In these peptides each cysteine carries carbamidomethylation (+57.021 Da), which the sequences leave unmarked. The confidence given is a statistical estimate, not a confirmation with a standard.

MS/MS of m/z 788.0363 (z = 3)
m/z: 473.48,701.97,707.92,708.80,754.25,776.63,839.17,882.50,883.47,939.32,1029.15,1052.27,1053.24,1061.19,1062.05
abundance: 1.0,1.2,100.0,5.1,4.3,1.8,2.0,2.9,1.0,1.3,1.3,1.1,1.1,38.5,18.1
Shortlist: {"LQPM(ox)ISGDGQGTTDGEVDKNQR": "about even, 60%"}
Fragment assignments: 707.92: y20+++, 839.17: y16++, 882.50: y17++, 1061.19: y20++

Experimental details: The biological material was derived from Arabidopsis thaliana. Proteins were digested with trypsin. The peptides were measured on LTQ Orbitrap Velos. Fragment masses are of low resolution, good to about 0.5 m/z.